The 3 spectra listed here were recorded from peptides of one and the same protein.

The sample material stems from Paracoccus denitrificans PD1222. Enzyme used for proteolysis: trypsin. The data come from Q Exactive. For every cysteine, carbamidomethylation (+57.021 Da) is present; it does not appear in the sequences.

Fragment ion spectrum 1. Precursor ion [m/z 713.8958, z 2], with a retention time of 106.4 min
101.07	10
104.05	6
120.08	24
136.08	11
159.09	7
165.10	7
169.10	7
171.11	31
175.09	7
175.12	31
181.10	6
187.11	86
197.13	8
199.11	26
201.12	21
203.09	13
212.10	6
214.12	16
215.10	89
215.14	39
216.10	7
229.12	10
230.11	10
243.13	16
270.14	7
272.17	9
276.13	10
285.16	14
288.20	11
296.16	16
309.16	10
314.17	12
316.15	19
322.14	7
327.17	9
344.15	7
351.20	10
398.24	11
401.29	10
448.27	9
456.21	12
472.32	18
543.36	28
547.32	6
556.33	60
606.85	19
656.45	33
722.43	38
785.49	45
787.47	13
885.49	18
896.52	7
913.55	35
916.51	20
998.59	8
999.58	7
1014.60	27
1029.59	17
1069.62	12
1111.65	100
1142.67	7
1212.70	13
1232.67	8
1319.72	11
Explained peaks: 175.12 [y1 +R]; 288.20 [y2 +I]; 401.29 [y3 +L]; 472.32 [y4 +A]; 543.36 [y5 +A]; 656.45 [y6 +L]; 785.49 [y7 +E]; 913.55 [y8 +Q]; 1014.60 [y9 +T]; 1111.65 [y10 +P]; 556.33 [y10^2]; 1212.70 [y11 +T]; 606.85 [y11^2]; 215.10 [b2 +DV]; 316.15 [b3 +T]; 896.52 [y8-NH3]; 448.27 [y8-H2O^2]; 547.32 [y10-H2O^2]; 187.11 [a2]; 171.11 [int. TP-CO]; 181.10 [int. TP-H2O]; 199.11 [int. TP]; 201.12 [int. VT]; 212.10 [int. TQ-H2O]; 230.11 [int. TQ]; 309.16 [int. PTQ-H2O]; 327.17 [int. PTQ]; 456.21 [int. PTQE]; 101.07 [imm(Q)]
Interpretation: DVTPTQELAALIR
How sure: confident
Likely co-fragmented peptide: EIAMVFQSYALYPHLTVR [z=3] - 243.13 [b2]; 314.17 [b3]; 722.43 [y6]; 885.49 [y7]; 1069.62 [y9]

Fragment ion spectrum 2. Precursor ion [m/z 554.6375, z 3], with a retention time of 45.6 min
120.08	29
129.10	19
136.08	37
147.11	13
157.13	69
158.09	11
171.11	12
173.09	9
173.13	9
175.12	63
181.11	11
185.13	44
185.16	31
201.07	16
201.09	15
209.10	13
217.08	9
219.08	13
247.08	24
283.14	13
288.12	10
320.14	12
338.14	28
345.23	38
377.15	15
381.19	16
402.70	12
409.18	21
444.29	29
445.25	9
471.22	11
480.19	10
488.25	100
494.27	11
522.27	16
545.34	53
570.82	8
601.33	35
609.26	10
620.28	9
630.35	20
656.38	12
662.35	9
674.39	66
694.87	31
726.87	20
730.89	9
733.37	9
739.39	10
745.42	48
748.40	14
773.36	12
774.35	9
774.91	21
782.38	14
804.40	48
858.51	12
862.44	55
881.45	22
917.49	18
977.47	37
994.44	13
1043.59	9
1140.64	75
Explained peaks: 175.12 [y1 +R]; 345.23 [y3 +AV]; 444.29 [y4 +V]; 545.34 [y5 +T]; 674.39 [y6 +E]; 745.42 [y7 +A]; 858.51 [y8 +L]; 1043.59 [y10 +GQ]; 1140.64 [y11 +P]; 570.82 [y11^2]; 739.39 [y14^2 +EAH]; 774.91 [y15^2 +A]; 185.13 [b2 +LA]; 522.27 [b5 +EAH]; 804.40 [b8 +PGQ]; 402.70 [b8^2]; 917.49 [b9 +L]; 694.87 [b14^2]; 158.09 [y1-NH3]; 656.38 [y6-H2O]; 630.35 [y12-H2O^2]; 157.13 [a2]; 494.27 [a5]; 171.11 [int. VA]; 173.09 [int. AE-CO]; 181.11 [int. AH-CO]; 201.09 [int. AE]; 209.10 [int. AH]; 283.14 [int. PGQ]; 320.14 [int. EAH-H2O]; 338.14 [int. EAH]; 409.18 [int. AEAH]
Interpretation: LAEAHPGQLAETVAVR
How sure: confident

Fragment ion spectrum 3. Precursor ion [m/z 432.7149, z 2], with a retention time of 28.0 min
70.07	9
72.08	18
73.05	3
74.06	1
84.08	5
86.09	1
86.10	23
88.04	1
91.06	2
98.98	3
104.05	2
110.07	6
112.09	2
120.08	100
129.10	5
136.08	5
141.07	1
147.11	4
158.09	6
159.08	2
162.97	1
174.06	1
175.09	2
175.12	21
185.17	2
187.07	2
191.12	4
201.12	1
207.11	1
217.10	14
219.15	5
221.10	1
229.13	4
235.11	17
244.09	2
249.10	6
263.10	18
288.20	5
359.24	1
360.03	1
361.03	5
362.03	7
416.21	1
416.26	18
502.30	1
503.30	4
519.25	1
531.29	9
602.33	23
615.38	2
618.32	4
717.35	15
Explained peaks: 175.12 [y1 +R]; 288.20 [y2 +I]; 359.24 [y3 +A]; 416.26 [y4 +G]; 531.29 [y5 +D]; 602.33 [y6 +A]; 717.35 [y7 +D]; 263.10 [b2 +FD]; 158.09 [y1-NH3]; 235.11 [a2]; 159.08 [int. DA-CO]; 187.07 [int. DA]; 244.09 [int. ADG]; 86.10 [imm(L/I)]; 88.04 [imm(D)]; 112.09 [imm(R-NH3)]; 120.08 [imm(F)]
Interpretation: FDADGAIR
How sure: confident

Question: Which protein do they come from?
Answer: Uncharacterized protein (Pden_0681, A1AZU9).

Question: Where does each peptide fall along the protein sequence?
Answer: FDADGAIR (114-121), LAEAHPGQLAETVAVR (133-148), DVTPTQELAALIR (156-168).

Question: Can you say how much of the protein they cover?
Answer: 37 of 194 amino acid residues (19%).